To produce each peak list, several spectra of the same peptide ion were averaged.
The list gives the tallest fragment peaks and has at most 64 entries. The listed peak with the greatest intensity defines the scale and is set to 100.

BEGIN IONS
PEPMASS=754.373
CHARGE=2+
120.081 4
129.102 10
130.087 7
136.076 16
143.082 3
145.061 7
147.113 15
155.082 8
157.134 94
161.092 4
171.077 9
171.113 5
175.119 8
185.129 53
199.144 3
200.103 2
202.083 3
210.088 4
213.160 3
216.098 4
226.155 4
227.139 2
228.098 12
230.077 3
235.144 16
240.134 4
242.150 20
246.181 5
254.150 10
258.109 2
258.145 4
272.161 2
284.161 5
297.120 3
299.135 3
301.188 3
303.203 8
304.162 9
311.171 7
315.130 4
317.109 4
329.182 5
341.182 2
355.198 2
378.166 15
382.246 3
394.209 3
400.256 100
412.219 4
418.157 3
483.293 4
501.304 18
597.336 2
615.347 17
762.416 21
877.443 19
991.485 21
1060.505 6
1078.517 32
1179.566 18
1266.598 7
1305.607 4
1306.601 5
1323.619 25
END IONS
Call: ALGSTSNDFNTPGVK [confident]
Bonds covered: 13 of 14; Protein match: Type II NADH:quinone oxidoreductase (ndh, P00393); Protein positions: 121-135; Residues the ladder does not order: A1-L2
Fragment annotation: 120.081 = F immonium | 129.102 = y1-H2O | 130.087 = y1-NH3 | 145.061 = internal GS | 147.113 = y1 | 155.082 = internal PG | 157.134 = a2 | 171.113 = internal LG | 185.129 = b2 | 202.083 = internal SN | 216.098 = internal NT | 230.077 = internal ND | 240.134 = internal LGS-H2O | 242.150 = b3 | 246.181 = y2 | 254.150 = internal PGV | 258.145 = internal LGS | 301.188 = a4 | 303.203 = y3 | 311.171 = b4-H2O | 317.109 = internal SND | 329.182 = b4 | 355.198 = internal TPGV | 382.246 = y4-H2O | 400.256 = y4 | 412.219 = b5-H2O | 418.157 = internal TSND | 483.293 = y5-H2O | 501.304 = y5 | 597.336 = y6-H2O | 615.347 = y6 | 762.416 = y7 | 877.443 = y8 | 991.485 = y9 | 1060.505 = y10-H2O | 1078.517 = y10 | 1179.566 = y11 | 1266.598 = y12 | 1305.607 = y13-H2O | 1306.601 = y13-NH3 | 1323.619 = y13

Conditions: Organism: Escherichia coli. Which fragmentation method? HCD.